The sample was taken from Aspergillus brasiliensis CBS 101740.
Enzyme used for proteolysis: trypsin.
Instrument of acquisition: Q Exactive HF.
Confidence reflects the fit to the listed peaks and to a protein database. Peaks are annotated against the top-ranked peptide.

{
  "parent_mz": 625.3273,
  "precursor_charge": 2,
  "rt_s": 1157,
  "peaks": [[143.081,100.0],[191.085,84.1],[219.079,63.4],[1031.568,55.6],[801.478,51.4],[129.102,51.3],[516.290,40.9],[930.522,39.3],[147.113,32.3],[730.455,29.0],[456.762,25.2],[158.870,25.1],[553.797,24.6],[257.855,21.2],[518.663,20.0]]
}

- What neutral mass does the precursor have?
  The calculation (m/z − 1.00728) × 2 returns 1248.640 Da.

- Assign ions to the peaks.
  [(129.102, "y1-H2O"), (147.113, "y1"), (191.085, "a2"), (219.079, "b2"), (456.762, "y8-H2O^2"), (516.290, "y9^2"), (801.478, "y7"), (930.522, "y8"), (1031.568, "y9")]

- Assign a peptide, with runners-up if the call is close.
  SMTEAVNKIEK
Posterior probability: 99%

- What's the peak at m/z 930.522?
  The identity of the m/z 930.522 peak is y8: the last 8 residues (EAVNKIEK), charge 1+.

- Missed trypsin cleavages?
  Missed cleavage count: 1; located after K8.

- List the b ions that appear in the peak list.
  b2.

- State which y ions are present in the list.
  y1, y7, y8 and y9.